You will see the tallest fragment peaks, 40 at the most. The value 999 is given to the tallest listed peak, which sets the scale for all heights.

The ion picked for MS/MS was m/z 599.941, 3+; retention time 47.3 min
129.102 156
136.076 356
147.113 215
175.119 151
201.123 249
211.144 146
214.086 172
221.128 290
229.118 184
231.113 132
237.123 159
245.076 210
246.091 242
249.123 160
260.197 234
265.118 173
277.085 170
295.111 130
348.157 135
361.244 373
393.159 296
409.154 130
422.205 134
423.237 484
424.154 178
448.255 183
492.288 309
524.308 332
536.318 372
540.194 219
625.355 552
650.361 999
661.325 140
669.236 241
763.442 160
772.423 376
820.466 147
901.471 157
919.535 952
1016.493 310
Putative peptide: MNFM(+15.99)EIDEFTYTLK (high, 90%) or M(+15.99)NFMEIDEFTYTLK (very low, 5%)
Too few site-determining ions to place the modification firmly.
Mods: oxidation on M4
Molecular formula: C81H120N16O26S2
Calculated monoisotopic mass: 1796.8001 Da
Matched intensity: 41%
Protein match: Larval serum protein 1 alpha chain (Lsp1alpha, P11995)
Position in protein: 635-648
Precursor neutral mass: 1796.801 Da
Stretches of unproven order: M1-N2
Peak assignments (first sequence): [(147.113, "y1"), (260.197, "y2"), (361.244, "y3"), (524.308, "y4"), (625.355, "y5"), (772.423, "y6"), (901.471, "y7"), (1016.493, "y8"), (246.091, "b2"), (393.159, "b3"), (540.194, "b4"), (669.236, "b5"), (129.102, "y1-H2O"), (409.154, "internal NFM(+15.99)"), (424.154, "internal FM(+15.99)E"), (136.076, "Imm-Y")]

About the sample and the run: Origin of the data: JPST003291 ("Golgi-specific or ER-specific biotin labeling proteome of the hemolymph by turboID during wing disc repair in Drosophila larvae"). Source organism: Drosophila melanogaster. The sample: material: larval hemolymph; genotype: fat body Mgat2-V5-TurboID (Golgi-targeted); treatment: wing disc ablation. Protein cleavage by trypsin. Note that the data were acquired on Q Exactive with HCD fragmentation.